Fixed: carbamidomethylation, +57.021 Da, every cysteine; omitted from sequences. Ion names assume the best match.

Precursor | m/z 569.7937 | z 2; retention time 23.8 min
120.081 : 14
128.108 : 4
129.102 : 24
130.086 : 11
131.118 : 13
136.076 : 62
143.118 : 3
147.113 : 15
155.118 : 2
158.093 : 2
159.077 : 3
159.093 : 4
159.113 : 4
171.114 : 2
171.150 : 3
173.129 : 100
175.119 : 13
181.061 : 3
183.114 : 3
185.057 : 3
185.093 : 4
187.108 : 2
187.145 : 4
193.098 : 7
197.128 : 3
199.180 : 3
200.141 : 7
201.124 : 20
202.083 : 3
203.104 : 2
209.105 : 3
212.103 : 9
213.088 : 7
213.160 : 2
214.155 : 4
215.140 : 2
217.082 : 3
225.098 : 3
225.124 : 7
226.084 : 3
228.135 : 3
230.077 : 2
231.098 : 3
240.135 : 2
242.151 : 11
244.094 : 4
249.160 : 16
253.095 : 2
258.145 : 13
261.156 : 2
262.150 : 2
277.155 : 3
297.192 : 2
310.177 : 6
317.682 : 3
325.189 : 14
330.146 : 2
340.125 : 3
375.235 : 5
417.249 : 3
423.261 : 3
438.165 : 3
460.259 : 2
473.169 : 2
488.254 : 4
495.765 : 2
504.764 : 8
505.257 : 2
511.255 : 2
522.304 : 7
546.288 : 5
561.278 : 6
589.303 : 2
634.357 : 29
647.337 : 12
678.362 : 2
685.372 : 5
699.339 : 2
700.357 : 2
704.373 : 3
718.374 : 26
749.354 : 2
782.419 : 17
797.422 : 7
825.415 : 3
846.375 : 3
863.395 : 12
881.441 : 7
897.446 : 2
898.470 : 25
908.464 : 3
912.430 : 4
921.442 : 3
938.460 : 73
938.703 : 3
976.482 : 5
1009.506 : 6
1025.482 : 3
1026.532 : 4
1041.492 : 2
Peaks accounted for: 136.076: imm. Y, 143.118: IG-CO internal, 158.093: y_1-NH3, 171.114: IG internal, 173.129: a_2, 175.119: y_1, 183.114: b_2-H2O, 201.124: b_2, 203.104: TE-CO internal, 213.088: TE-H2O internal, 231.098: TE internal, 240.135: b_3-H2O, 258.145: b_3, 417.249: y_3, 546.288: y_4, 561.278: precursor-NH3²⁺, 647.337: y_5, 700.357: y_6-H2O, 718.374: y_6, 881.441: y_7, 921.442: y_8-NH3, 938.460: y_8
Assignment: SIGYATELER
Reliability: 0.99
Monoisotopic mass: 1137.5666 Da; Mass error: +5.5 ppm; Share of listed intensity explained: 46%; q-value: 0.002; Termini: one end was not made by the enzyme; Order taken from the database: S1-I2, L8-E9

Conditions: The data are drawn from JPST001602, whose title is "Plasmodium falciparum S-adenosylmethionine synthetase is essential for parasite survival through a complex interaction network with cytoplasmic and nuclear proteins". Recorded for this sample: organism: Plasmodium falciparum; strain: NF54; extract: streptavidin pull-down of biotinylated proteins; method: nanoLC-MS/MS Orbitrap Exploris 480 DDA positive mode. Digestion enzyme: trypsin. Ions fragmented via HCD.